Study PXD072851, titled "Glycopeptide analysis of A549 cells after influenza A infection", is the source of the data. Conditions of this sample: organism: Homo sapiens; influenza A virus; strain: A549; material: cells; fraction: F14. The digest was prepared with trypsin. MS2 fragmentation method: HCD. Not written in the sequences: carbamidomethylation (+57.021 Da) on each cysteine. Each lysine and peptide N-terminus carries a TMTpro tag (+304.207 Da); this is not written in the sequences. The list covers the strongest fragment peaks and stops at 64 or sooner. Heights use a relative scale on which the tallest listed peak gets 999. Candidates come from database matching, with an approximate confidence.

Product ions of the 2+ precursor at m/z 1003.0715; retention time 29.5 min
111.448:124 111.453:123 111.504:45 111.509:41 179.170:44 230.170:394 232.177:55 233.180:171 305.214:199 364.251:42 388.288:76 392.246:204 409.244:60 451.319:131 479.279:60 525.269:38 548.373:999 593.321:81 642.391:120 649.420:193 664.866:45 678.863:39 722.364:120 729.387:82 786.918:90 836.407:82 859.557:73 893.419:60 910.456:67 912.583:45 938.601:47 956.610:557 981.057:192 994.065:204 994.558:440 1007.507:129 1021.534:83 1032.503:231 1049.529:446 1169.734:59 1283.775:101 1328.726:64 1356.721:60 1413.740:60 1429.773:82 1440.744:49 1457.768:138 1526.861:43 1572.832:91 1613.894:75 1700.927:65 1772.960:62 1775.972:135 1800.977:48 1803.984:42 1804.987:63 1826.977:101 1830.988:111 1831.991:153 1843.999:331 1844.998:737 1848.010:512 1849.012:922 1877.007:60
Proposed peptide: SSNENGRPPLTPK - 0.99
Modifications: only the fixed ones | Molecular formula: C74[13C]14H147N21[15N]4O27 | Backbone bonds with an ion: 10 of 12 | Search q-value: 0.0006 | Precursor neutral mass: 2004.128 Da | Order not fixed by the main ion series: G6-R7, P9-L10
Peak assignments: 548.373 y2; 956.610 y6; 1049.529 b7; 994.558 prec-NH3^2+; 1032.503 b7-NH3; 392.246 b1; 994.065 prec-H2O^2+; 305.214 tag ion; 649.420 y3; 1457.768 b11; 451.319 y1; 722.364 b4; 642.391 y9^2+; 1283.775 y9; 1021.534 a7; 1429.773 a11; 729.387 b11^2+; 836.407 b5; 593.321 b3; 1613.894 y12; 859.557 y5; 1328.726 a10; 1356.721 b10; 409.244 internal PPLT; 479.279 b2; 1169.734 y8; 1440.744 b11-NH3; 938.601 y6-H2O; 1526.861 y11; 364.251 a1; 678.863 b10^2+; 525.269 b7^2+